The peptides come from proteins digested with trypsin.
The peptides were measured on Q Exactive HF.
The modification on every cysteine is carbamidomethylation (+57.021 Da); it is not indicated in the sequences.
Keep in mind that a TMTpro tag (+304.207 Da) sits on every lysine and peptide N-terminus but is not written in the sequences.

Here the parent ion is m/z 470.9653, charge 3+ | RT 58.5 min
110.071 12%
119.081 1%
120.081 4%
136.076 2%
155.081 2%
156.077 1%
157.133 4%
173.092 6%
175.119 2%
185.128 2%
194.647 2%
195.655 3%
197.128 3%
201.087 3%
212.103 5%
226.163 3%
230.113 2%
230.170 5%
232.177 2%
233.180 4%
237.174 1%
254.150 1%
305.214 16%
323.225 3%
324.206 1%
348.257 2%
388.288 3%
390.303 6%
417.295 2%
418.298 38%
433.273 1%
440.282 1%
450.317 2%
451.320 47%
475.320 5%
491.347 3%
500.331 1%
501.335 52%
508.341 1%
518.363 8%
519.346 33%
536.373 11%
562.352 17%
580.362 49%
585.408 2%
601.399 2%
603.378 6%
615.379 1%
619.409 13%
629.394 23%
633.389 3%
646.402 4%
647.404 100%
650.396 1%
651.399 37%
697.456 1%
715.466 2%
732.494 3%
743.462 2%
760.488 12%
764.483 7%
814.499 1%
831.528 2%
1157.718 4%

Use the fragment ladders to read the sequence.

The neutral mass is 1409.874 Da for the 3+ precursor at m/z 470.9653.

With water plus a proton (19.018) as the starting point, the y ladder from the C-terminus reads:
y1 451.320: +432.302 = K(+304.21)
y2 580.362: +129.042 = E
y3 651.399: +71.037 = A
y4 764.483: +113.084 = L/I
MH+ - last y ion: 646.40 = a gap that may be R + W, after taking off the terminal +304.21 (this step gives no order)

b ladder, read from the N-terminal end, beginning with a proton (1.007):
b1 418.298: +417.291 = L/I with the terminal +304.21
b2 519.346: +101.048 = T
b3 647.404: +128.058 = Q
b4 760.488: +113.084 = L/I
b5 831.528: +71.040 = A
Spacing between the final b ion and MH+ minus water: 561.34 = a gap that may be E + K(+304.21) (this step gives no order)

LTQLAEK, calculated mass 1409.874 Da, is the peptide that was matched. Telling L from I takes more than these masses.

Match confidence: probable
Close rivals: ITQLAEK (outside chance)
Peak assignments, taking the likeliest candidate:
157.133  int. LA-28
173.092  int. AE-28
185.128  int. LA
201.087  int. AE
212.103  int. TQ-18
226.163  y1^2
230.113  int. TQ
305.214  whole tag
390.303  a1
418.298  b1
451.320  y1
491.347  a2
501.335  b2-18
519.346  b2
562.352  y2-18
580.362  y2
619.409  a3
629.394  b3-18
633.389  y3-18
647.404  b3
651.399  y3
732.494  a4
743.462  b4-17
760.488  b4
764.483  y4
814.499  b5-17
831.528  b5